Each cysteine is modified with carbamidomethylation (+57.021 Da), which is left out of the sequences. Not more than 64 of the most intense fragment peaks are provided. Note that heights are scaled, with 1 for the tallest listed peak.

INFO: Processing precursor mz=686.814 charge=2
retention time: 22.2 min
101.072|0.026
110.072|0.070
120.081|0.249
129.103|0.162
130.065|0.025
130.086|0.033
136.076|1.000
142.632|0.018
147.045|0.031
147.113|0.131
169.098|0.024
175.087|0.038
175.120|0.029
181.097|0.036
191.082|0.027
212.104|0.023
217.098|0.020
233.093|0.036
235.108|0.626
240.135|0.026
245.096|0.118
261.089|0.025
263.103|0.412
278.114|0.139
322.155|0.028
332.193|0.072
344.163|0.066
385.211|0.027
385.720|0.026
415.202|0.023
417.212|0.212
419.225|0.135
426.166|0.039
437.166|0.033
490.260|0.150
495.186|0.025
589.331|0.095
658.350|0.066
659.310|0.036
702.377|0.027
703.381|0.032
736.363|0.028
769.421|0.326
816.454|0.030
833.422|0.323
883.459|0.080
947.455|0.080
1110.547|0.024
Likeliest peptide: DFYNPM[Oxidation]VASGQK
Estimated probability: 0.99
Other candidates: none found
Elemental formula: C60H89N15O20S
Explained intensity: 86%
Bond coverage: 9 of 11
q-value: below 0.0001
From protein: Claudin-4 (Cldn4, O35054)
Position in protein: 146-157
Species: Mus musculus
Assignments:
101.072 → immonium Q
120.081 → immonium F
129.103 → y1-H2O
130.086 → y1-NH3
136.076 → immonium Y
147.113 → y1
212.104 → int NP
235.108 → a2
245.096 → b2-H2O
263.103 → b2
278.114 → int YN
332.193 → y3
344.163 → int PM[Oxidation]V
385.211 → y8-CH4SO 2+
415.202 → int PM[Oxidation]VA
417.212 → y8 2+
419.225 → y4
426.166 → b3
490.260 → y5
589.331 → y6
736.363 → y7
769.421 → y8-CH4SO
833.422 → y8
883.459 → y9-CH4SO
947.455 → y9

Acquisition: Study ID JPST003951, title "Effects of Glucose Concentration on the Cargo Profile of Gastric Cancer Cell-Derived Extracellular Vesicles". Organism of origin: Mus musculus. Sample details: strain: GAN-KP gastric cancer cells; material: extracellular vesicles from conditioned medium. Proteolysis was carried out with trypsin. Analysis was carried out on Q Exactive.